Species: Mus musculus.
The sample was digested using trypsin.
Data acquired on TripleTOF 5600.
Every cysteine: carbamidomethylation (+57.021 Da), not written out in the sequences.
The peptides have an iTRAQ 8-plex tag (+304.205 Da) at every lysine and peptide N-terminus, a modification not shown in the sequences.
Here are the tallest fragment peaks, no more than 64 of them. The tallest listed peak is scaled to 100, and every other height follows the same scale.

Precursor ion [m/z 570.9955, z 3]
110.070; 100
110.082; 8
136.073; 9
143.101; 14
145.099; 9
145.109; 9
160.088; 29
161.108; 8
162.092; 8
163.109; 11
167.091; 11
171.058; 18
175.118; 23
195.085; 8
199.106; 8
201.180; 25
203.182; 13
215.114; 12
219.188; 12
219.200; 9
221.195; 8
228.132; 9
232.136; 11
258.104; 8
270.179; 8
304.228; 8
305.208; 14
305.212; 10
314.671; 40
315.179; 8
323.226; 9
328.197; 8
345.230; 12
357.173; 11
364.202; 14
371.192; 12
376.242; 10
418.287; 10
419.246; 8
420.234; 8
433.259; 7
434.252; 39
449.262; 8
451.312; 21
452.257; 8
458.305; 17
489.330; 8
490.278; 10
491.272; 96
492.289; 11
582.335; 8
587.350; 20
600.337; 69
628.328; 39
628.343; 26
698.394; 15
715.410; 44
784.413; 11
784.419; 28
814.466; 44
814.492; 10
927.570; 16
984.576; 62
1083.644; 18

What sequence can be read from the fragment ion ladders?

Precursor: m/z 570.9955; charge: 3+; neutral mass: 1709.965 Da.

The y series is read from the C-terminus and starts from water plus a proton (19.018):
y1 175.118: +156.100 = R
y2 232.136: +57.018 = G
y3 345.230: +113.094 = L/I
y4 458.305: +113.075 = L/I
y5 587.350: +129.045 = E
y6 715.410: +128.060 = Q
y7 814.466: +99.056 = V
y9 984.576: +170.110 = a gap that could be A + V, or G + L/I
y10 1083.644: +99.068 = V
MH+ exceeds the last y ion by 627.33, corresponding to a gap that could be H + W, after taking off the terminal +304.21

The b series goes from the N-terminus, and its starting value is a proton (1.007):
b1 434.252: +433.245 = E with the terminal +304.21
b2 491.272: +57.020 = G
b3 628.343: +137.071 = H
b5 784.419: +156.076 = a gap that could be G + V

b 784.419 plus y 984.576 differs from the neutral mass plus two protons by 57.02 = G
b 784.419 plus y 814.466 differs from the neutral mass plus two protons by 113.09 = L/I

Matched peptide: EGHVGLVQELLGR. Calculated mass: 1709.973 Da. Telling L from I takes more than these masses.

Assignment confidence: 0.99
Assignments:
y1	175.118
y2	232.136
y3	345.230
y4	458.305
y5	587.350
y6	715.410
y7	814.466
y8	927.570
y9	984.576
y10	1083.644
b1	434.252
b2	491.272
b3	628.343
b3++	314.671
b4++	364.202
b5	784.419
b6++	449.262
y2-NH3	215.114
y3-NH3	328.197
y6-NH3	698.394
a3	600.337
int(GH-CO)	167.091
int(GH)	195.085
int(VQ)	228.132
int(QE)	258.104
int(VGL)	270.179
int(VQE)	357.173
int(QEL)	371.192
immonium H	110.070
tag ion	305.212